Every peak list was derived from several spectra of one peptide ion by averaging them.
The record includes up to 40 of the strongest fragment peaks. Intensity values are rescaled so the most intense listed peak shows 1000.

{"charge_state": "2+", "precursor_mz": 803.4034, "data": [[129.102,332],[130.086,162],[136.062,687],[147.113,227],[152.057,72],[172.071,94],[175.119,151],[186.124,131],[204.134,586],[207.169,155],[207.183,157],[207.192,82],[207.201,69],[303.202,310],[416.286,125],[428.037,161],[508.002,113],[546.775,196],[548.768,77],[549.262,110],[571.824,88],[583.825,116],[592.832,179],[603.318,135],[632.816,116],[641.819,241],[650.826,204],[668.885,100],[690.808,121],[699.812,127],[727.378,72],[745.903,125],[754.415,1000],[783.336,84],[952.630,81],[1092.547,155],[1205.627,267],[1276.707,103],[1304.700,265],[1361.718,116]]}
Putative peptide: GNAS[Phospho]EDARPIVLVGK, 99%
Modifications: phosphorylation on S4
Calculated mass: 1604.7923 Da
Species: Escherichia coli
Residues the ladder does not order: G1-N2, A3-D6, A7-V11
Peak labels: 129.102 y1-H2O; 130.086 y1-NH3; 147.113 y1; 172.071 b2; 186.124 y2-H2O; 204.134 y2; 303.202 y3; 416.286 y4; 546.775 b11-H3PO4++; 603.318 b12-H3PO4++; 668.885 y13-H3PO4++; 754.415 p-H3PO4++; 783.336 b8-H3PO4; 952.630 y9; 1092.547 b11-H3PO4; 1205.627 b12-H3PO4; 1304.700 b13-H3PO4; 1361.718 b14-H3PO4

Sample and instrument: Species: Escherichia coli. Ions fragmented via HCD.